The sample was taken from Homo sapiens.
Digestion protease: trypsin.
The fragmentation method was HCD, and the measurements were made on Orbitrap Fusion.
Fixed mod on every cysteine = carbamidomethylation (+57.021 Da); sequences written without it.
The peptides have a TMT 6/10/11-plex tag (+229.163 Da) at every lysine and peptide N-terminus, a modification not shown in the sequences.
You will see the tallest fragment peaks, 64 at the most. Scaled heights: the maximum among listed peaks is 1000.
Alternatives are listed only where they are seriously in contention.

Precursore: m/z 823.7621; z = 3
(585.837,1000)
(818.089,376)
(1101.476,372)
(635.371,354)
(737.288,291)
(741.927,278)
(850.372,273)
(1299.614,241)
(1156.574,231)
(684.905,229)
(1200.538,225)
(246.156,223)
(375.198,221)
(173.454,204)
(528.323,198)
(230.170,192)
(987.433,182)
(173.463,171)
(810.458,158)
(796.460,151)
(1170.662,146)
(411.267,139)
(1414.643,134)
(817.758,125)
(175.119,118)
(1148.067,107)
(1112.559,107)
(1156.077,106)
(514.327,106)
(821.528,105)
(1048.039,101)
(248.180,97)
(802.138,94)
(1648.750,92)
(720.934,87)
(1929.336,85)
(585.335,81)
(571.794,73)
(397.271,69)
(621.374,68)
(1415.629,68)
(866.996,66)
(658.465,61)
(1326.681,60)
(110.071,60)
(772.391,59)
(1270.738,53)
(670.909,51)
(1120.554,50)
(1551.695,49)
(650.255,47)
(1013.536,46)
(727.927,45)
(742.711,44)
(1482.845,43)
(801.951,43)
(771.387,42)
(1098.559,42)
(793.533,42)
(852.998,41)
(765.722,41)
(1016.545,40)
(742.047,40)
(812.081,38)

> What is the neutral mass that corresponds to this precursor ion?
From (m/z − 1.00728) × 3 we get 2468.264 Da.

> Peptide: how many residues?
It has 17 residues.

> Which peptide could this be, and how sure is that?
AKYPHDVVNHLSCDEAR
Confidence in the match: 0.99

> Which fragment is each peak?
immonium H 110.071 | y1+ 175.119 | cleaved tag 230.170 | y2+ 246.156 | y3+ 375.198 | b3++ 411.267 | b5++ 528.323 | b6++ 585.837 | b7++ 635.371 | y5+ 650.255 | b2+ 658.465 | b8++ 684.905 | y6+ 737.288 | b9++ 741.927 | a3+ 793.533 | b10++ 810.458 | parent-H2O+++ 817.758 | parent-NH3+++ 818.089 | b3+ 821.528 | y7+ 850.372 | b11++ 866.996 | y8+ 987.433 | b14++ 1048.039 | y9+ 1101.476 | b15++ 1112.559 | b6+ 1170.662 | y10+ 1200.538 | y11+ 1299.614 | y12+ 1414.643 | b9+ 1482.845 | y13+ 1551.695 | y14+ 1648.750